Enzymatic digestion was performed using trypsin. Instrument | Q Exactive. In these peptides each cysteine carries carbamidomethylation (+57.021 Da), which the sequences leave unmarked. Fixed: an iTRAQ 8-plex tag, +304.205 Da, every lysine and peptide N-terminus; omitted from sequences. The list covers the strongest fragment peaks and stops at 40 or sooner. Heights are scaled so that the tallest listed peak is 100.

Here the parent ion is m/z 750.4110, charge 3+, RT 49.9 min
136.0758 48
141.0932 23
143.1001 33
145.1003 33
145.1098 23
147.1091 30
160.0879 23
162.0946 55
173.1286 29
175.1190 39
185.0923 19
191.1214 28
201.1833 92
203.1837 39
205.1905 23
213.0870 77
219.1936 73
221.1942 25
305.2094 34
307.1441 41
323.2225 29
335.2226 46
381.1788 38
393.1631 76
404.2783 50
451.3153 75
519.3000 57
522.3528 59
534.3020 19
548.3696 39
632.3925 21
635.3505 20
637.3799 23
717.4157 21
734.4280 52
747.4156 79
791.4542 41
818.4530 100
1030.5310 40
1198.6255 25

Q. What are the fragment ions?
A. 451.3153 = y1 | 522.3528 = y2 | 637.3799 = y3 | 734.4280 = y4 | 791.4542 = y5 | 404.2783 = b1 | 519.3000 = b2 | 632.3925 = b3 | 747.4156 = b4 | 818.4530 = b5 | 1030.5310 = b7 | 1198.6255 = b9-H2O | 305.2094 = intact tag

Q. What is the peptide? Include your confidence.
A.
* VDIDAPDVSIEGPDAK [confident, 99%]

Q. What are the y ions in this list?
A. y1, y2, y3, y4 and y5.

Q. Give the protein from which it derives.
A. Neuroblast differentiation-associated protein AHNAK (AHNAK, Q09666), residues 4352 to 4367.